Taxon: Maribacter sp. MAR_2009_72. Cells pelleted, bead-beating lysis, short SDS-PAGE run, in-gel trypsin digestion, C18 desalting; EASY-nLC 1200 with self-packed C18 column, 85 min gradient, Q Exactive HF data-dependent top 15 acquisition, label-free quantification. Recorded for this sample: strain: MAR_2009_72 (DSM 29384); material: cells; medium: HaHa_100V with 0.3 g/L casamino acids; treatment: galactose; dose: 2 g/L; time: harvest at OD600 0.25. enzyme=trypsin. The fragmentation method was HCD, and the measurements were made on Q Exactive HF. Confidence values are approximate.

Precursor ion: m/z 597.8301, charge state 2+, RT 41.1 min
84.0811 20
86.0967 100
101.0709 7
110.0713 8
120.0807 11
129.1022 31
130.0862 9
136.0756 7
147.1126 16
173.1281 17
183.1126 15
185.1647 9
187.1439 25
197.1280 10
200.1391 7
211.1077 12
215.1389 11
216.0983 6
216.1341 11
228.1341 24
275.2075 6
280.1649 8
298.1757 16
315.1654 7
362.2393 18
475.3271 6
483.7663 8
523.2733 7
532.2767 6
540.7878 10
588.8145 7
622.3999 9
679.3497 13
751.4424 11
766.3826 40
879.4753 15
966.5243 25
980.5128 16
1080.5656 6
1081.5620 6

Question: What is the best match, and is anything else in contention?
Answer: ITTISGSNVFR 99%

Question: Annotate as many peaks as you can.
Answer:
86.10 → immonium L/I
120.08 → immonium F
187.14 → a2
197.13 → b2-H2O
215.14 → b2
298.18 → b3-H2O
532.28 → y10-H2O^2
679.35 → y6
766.38 → y7
879.48 → y8
980.51 → y9
1081.56 → y10